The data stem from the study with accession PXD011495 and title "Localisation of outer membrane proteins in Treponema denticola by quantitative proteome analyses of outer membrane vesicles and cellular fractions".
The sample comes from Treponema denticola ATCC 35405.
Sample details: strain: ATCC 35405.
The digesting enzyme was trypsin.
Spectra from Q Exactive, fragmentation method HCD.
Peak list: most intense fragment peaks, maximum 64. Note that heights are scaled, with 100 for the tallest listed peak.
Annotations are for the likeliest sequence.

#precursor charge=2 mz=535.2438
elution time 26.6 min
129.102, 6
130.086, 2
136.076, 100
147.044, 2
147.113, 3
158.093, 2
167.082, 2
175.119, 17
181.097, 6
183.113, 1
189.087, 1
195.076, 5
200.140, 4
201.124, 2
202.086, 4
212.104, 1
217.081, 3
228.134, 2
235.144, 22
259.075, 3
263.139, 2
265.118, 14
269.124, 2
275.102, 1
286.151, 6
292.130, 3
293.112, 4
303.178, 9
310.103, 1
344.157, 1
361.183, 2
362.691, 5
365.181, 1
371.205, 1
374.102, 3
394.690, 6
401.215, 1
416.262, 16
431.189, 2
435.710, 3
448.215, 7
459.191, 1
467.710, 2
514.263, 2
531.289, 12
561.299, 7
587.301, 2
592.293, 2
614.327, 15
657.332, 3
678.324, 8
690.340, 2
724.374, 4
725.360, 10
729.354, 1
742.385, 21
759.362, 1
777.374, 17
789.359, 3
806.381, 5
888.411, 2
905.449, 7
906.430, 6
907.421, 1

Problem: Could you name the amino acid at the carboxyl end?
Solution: Arginine (R).

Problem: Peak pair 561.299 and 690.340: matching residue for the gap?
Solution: The gap amounts to 129.041; the matching residue is glutamate (E) at residue mass 129.043.

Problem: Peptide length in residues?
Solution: A total of 9 residues.

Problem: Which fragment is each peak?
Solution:
ion	m/z
y1 +R	175.12
y3 +GE	361.18
y4 +S	448.22
y5 +I	561.30
y6 +E	690.34
y7 +S	777.37
b2 +YE	293.11
y1-17	158.09
y2-18	286.15
y3-17	344.16
y4-17	431.19
y7-18	759.36
y8-18	888.41
b2-18	275.10
a2	265.12
IS-18 internal	183.11
ES-28 internal	189.09
IS internal	201.12
ES internal	217.08
Imm-Y	136.08

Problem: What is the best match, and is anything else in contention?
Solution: YESEISGER
Certainty: firm, 99%
Also possible: none
Probable co-eluting peptide: VYQM[+15.9949]DIQR, charge 2, m/z 534.76; its peaks: b2 263.14, y2 303.18, y3 416.26, y4 531.29, y5 678.32, y6 806.38